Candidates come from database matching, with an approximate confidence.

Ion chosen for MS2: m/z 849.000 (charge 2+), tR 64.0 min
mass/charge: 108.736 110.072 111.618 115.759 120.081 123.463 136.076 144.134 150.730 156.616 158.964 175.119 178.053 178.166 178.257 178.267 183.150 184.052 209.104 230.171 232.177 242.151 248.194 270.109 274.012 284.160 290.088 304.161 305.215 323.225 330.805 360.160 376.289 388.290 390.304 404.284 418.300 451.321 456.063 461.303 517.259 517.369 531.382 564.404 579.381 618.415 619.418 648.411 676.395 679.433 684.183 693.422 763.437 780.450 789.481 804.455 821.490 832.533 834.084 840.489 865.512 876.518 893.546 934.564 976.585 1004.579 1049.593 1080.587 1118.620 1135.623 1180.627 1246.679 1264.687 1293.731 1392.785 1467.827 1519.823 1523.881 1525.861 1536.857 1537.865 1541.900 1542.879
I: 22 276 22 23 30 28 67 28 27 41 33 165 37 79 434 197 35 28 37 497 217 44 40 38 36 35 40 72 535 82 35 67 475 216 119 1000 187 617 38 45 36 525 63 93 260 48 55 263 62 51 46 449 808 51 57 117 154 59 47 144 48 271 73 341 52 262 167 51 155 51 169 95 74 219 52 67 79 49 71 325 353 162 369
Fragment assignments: [(451.321, "y1"), (579.381, "y2"), (693.422, "y3"), (821.490, "y4"), (934.564, "y5"), (1049.593, "y6"), (1180.627, "y7"), (1293.731, "y8"), (404.284, "b1"), (517.369, "b2"), (648.411, "b3"), (763.437, "b4"), (876.518, "b5"), (1004.579, "b6"), (1118.620, "b7"), (1246.679, "b8"), (676.395, "y3-NH3"), (804.455, "y4-NH3"), (376.289, "a1"), (976.585, "a6"), (840.489, "precursor-NH3++"), (242.151, "int LQ"), (360.160, "int LMD"), (305.215, "intact tag")]
Likeliest peptide: [+304.2071]-VLMDLQNQK[+304.2071] (confidence 0.99)
Formula: C62[13C]14H131N15[15N]4O21S
Matched intensity: 56%
Bond coverage: 8 of 8
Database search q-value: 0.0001
Protein match: Dystrophin (Dmd, P11531)
Order not fixed by the main ion series: none

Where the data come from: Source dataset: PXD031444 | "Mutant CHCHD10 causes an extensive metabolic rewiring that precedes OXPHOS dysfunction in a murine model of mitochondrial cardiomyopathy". Sample from Mus musculus. Conditions of this sample: material: heart. Protease for the digest: trypsin. Fragmentation by HCD; spectra measured on Orbitrap Fusion Lumos.